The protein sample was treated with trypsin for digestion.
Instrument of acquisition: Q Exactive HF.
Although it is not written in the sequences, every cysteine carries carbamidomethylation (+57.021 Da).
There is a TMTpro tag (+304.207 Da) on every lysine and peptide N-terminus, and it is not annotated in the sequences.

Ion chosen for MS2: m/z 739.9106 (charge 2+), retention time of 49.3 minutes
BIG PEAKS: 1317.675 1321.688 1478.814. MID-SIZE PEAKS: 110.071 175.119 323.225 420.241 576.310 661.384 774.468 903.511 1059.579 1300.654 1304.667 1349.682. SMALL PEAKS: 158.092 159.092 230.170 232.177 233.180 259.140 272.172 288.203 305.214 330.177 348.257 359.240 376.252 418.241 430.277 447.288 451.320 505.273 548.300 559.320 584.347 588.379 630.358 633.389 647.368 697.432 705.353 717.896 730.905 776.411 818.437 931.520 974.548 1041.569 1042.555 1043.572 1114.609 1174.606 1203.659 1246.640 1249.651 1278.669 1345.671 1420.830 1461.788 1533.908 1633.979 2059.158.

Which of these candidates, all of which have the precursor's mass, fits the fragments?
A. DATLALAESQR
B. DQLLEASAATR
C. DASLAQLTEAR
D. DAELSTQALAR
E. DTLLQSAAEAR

Choice B (DQLLEASAATR).

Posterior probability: 0.99
Matched peaks:
y1	175.119
y4	418.241
y5	505.273
y6	576.310
y7	705.353
y8	818.437
y9	931.520
y10	1059.579
b1	420.241
b2	548.300
b3	661.384
b4	774.468
b5	903.511
b6	974.548
b9	1203.659
y1-NH3	158.092
y2-NH3	259.140
y3-NH3	330.177
y10-H2O	1041.569
y10-NH3	1042.555
b7-H2O	1043.572
b8-H2O	1114.609
a3	633.389
p-H2O^2+	730.905
p	1478.814
cleaved tag	305.214